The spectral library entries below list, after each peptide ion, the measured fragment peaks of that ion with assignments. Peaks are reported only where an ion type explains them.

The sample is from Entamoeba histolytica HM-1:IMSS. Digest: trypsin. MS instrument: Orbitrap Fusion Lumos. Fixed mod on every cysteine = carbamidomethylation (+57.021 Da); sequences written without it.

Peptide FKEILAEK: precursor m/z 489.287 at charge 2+
102.055/9 [imm E]
120.081/53 [imm F]
129.102/100 [y1-H2O]
130.086/16 [y1-NH3]
147.113/26 [y1]
258.145/9 [y2-H2O]
276.170/13 [b2]
347.192/9 [y3]
405.210/12 [b3]
407.240/6 [y7-NH3²⁺]
415.753/10 [y7²⁺]
460.277/10 [y4]
518.294/15 [b4]
573.360/9 [y5]
631.383/11 [b5]
702.402/36 [y6]
830.498/7 [y7]
Estimated confidence: near certain

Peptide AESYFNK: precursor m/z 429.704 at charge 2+
102.055/50 [imm E]
120.081/31 [imm F]
129.102/59 [y1-H2O]
130.086/17 [y1-NH3]
136.076/26 [imm Y]
147.113/28 [y1]
173.092/100 [a2]
201.087/47 [b2]
244.129/11 [y2-NH3]
261.156/39 [y2]
408.224/31 [y3]
571.287/12 [y4]
658.318/53 [y5]
769.347/7 [y6-H2O]
787.358/9 [y6]
Estimated confidence: near certain

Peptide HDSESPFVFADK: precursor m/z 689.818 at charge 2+
147.113/77 [y1]
253.093/100 [b2]
262.140/47 [y2]
333.176/38 [y3]
480.246/57 [y4]
800.320/54 [b7]
899.388/36 [b8]
1126.540/50 [y10]
1241.568/47 [y11]
Estimated confidence: near certain

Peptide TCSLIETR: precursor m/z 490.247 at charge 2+
133.043/5 [imm C(cam)]
158.092/2 [y1-NH3]
173.128/2 [internal SL-CO]
175.119/8 [y1]
201.123/3 [internal SL]
220.075/2 [internal CS-CO]
234.091/12 [a2]
248.070/3 [internal CS]
259.140/3 [y2-NH3]
262.085/19 [b2]
276.167/25 [y2]
331.107/5 [b3-H2O]
343.144/3 [internal CSL-H2O]
349.118/7 [b3]
361.153/2 [internal CSL]
388.181/2 [y3-NH3]
405.209/15 [y3]
439.723/3 [y7²⁺]
444.190/2 [b4-H2O]
518.293/29 [y4]
631.376/23 [y5]
700.397/3 [y6-H2O]
718.408/100 [y6]
878.439/8 [y7]
Estimated confidence: near certain